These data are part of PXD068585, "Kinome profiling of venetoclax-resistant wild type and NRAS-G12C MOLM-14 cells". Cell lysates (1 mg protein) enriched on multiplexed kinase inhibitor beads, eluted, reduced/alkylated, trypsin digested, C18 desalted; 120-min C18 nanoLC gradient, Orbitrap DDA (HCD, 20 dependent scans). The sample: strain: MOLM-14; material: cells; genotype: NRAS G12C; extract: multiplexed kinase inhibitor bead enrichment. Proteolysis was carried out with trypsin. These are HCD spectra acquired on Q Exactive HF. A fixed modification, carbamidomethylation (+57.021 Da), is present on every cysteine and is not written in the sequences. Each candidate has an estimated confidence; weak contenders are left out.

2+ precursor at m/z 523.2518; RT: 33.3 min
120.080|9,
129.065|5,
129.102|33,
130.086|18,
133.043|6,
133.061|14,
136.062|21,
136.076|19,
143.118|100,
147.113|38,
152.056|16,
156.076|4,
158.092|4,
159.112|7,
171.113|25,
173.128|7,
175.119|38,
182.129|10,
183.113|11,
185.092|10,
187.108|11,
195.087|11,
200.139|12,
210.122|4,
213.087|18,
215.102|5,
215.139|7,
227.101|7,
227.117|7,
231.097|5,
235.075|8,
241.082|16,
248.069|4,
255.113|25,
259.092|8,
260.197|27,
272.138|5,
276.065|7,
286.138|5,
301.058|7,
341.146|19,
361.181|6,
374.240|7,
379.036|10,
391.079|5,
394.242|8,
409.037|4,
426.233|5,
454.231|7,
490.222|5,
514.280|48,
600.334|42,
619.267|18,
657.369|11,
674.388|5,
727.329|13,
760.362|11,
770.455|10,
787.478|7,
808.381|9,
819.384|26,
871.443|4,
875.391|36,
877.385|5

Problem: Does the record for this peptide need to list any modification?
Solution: Nope.

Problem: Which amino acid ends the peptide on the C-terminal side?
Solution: Lysine, written K.

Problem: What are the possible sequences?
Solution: AVDCPENIK
Reliability: 99%

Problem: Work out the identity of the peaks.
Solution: 143.118 a2, 600.334 y5, 147.113 y1, 875.391 y7, 129.102 y1-H2O, 260.197 y2, 171.113 b2, 341.146 int PEN, 130.086 y1-NH3, 760.362 y6, 374.240 y3, 454.231 int PENI, 133.043 Imm-C(cam), 286.138 b3

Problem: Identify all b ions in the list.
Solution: b2 and b3.

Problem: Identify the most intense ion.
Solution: The signal at m/z 143.118 is annotated a2: the first 2 residues (AV), charge 1+, minus CO.